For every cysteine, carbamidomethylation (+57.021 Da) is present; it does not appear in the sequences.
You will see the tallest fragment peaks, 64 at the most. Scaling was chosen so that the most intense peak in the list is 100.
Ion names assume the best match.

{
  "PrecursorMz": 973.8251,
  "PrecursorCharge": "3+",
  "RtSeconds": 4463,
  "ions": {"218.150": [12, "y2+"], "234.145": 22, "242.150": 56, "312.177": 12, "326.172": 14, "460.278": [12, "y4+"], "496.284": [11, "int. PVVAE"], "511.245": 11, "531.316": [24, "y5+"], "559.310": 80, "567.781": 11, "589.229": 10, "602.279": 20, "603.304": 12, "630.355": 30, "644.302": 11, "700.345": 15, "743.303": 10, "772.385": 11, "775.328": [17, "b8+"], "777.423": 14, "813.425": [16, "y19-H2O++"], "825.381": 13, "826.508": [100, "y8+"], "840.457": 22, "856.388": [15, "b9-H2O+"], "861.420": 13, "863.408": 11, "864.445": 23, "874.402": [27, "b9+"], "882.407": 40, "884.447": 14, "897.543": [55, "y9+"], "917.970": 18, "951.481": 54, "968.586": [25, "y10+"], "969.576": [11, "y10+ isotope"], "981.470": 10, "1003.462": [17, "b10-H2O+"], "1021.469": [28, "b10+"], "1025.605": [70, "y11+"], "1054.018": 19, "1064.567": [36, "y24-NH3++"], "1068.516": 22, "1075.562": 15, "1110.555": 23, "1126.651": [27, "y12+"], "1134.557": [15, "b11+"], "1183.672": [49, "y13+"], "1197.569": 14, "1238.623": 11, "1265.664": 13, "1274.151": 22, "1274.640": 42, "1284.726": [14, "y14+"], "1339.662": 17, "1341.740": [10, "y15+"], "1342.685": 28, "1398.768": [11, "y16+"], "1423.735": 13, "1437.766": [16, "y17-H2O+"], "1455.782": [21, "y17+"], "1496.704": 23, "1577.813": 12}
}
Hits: {"TALDGADMVFIAAGMGGGTGTGAAPVVAEIAK": "near certain, 99%"}
Modifications: none | Formula: C126H207N33O42S2 | Calculated monoisotopic mass: 2918.4518 Da | Precursor mass error: +0.6 ppm | Protein match: Cell division protein FtsZ (ftsZ, A0A6L9JQG4) | Protein positions: 90-121 | Organism: Photorhabdus laumondii | Precursor neutral mass: 2918.453 Da

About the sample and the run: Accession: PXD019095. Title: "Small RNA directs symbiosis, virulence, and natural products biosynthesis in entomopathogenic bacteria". Organism(s): Photorhabdus laumondii. The digestion used trypsin. Acquisition instrument: Q Exactive.